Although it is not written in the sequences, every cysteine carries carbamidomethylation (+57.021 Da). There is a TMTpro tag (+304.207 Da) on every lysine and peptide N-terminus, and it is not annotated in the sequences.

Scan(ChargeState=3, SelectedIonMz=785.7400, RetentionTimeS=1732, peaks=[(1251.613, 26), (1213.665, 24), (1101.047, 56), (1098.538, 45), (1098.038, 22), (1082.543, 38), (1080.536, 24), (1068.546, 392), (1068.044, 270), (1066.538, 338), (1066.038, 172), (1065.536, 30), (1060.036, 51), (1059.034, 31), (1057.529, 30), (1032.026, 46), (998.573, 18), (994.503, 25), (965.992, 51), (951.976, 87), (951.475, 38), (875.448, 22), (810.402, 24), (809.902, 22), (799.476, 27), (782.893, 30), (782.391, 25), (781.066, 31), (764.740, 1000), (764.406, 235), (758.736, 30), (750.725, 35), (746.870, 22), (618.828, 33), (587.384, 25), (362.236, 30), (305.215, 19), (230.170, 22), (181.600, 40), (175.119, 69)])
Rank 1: GPM[Oxidation]VSAQESQAQAILQQAR plus a sodium ion in place of a proton (+21.982 Da), site not determined
Match confidence: 0.40
Could also be: anything else, probability 0.60
Peak identities: 175.119 [y1], 305.215 [cleaved tag], 362.236 [b1], 746.870 [y13^2], 764.406 [p-CH4SO^3], 782.391 [y14^2], 782.893 [y14^2 M+1], 799.476 [y7], 875.448 [y16^2], 998.573 [y9], 1213.665 [y11]

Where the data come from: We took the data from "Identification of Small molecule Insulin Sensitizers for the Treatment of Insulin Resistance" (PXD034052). Sample source (organism): Mus musculus. Protease used: trypsin. How were the spectra acquired? On Orbitrap Eclipse, using HCD.